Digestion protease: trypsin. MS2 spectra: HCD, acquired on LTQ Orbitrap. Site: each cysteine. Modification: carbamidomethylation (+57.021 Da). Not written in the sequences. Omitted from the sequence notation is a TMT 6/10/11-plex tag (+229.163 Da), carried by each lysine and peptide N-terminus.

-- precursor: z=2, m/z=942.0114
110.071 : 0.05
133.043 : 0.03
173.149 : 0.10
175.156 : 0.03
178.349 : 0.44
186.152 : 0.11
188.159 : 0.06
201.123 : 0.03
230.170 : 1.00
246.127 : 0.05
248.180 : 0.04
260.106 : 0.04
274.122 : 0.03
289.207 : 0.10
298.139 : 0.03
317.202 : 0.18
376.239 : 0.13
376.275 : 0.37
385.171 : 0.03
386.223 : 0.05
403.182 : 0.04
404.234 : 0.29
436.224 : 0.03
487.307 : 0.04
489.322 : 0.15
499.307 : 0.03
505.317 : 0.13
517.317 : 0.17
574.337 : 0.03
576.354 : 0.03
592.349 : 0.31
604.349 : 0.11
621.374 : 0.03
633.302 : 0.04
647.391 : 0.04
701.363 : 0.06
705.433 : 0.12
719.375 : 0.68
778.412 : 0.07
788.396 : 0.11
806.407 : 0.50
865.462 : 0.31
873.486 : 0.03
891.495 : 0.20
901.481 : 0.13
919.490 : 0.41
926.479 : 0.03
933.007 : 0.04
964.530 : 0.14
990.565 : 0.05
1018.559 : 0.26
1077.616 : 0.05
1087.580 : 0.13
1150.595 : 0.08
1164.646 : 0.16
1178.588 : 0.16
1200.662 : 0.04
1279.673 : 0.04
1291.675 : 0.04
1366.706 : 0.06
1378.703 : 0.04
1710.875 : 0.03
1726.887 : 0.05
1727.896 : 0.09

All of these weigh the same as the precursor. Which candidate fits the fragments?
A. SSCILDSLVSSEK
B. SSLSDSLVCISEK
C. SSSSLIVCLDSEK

Pick B, SSLSDSLVCISEK. Counting the matched b and y ions gives 7 for A, 21 for B and 7 for C.

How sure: 99%
Fragment annotation: 133.043 Imm-C(cam), 201.123 internal SL, 230.170 whole tag, 246.127 internal CI-CO, 260.106 internal VC, 274.122 internal CI, 289.207 a1, 317.202 b1, 376.239 a2, 376.275 y1, 386.223 b2-H2O, 403.182 internal SLSD, 404.234 b2, 487.307 y2-H2O, 489.322 a3, 499.307 b3-H2O, 505.317 y2, 517.317 b3, 574.337 y3-H2O, 576.354 a4, 592.349 y3, 604.349 b4, 701.363 b5-H2O, 705.433 y4, 719.375 b5, 778.412 a6, 788.396 b6-H2O, 806.407 b6, 865.462 y5, 891.495 a7, 901.481 b7-H2O, 919.490 b7, 933.007 p-H2O++, 964.530 y6, 990.565 a8, 1018.559 b8, 1077.616 y7, 1150.595 a9, 1164.646 y8, 1178.588 b9, 1279.673 y9, 1291.675 b10, 1366.706 y10, 1378.703 b11